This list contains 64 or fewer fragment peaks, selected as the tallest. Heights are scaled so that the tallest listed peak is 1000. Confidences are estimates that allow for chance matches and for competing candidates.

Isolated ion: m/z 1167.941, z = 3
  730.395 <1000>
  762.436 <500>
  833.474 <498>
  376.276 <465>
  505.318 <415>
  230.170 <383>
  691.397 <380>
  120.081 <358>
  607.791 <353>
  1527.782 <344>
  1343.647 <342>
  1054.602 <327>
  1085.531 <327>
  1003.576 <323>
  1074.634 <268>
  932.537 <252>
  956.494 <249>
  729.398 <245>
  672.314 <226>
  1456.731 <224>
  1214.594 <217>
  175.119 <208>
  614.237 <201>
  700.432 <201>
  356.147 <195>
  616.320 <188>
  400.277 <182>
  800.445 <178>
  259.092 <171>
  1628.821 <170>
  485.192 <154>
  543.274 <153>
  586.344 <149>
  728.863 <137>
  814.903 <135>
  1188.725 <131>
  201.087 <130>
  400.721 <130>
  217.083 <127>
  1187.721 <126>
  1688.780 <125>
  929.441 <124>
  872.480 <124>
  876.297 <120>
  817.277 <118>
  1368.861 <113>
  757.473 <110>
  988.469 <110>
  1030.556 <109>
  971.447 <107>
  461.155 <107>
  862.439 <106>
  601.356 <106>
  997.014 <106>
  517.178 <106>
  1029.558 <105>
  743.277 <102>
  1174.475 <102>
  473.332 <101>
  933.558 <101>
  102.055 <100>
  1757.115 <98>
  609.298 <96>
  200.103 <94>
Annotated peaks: y1 376.276, y2 505.318, y3 691.397, y4 762.436, y5 833.474, y6 932.537, y7 1003.576, y8 1074.634, y9 1187.721, b2 400.277, b4 601.356, b5 730.395, b7 956.494, b8 1085.531, b9 1214.594, int(EPE) 356.147, int(SEED) 461.155, int(EPEE) 485.192, int(EEEE) 517.178, imm. E 102.055, whole tag 230.170, y9+i 1188.725
Best candidate: (tmt)-AVSNEPEEEELATLSEEDIIAAVAAWEK(tmt) (secure)
PTMs: a TMT 6/10/11-plex tag on the N-terminus and a TMT 6/10/11-plex tag on K28; Matched intensity: 49%; Source protein: Methionine--tRNA ligase, cytoplasmic (Mars1, D3Z941); Stretches of unproven order: A1-V2, S3-N4, P6-E7, E10-I19

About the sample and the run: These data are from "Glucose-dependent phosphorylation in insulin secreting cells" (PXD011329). Source species: Rattus norvegicus. Protease: trypsin. The peptides were measured on LTQ Orbitrap Elite.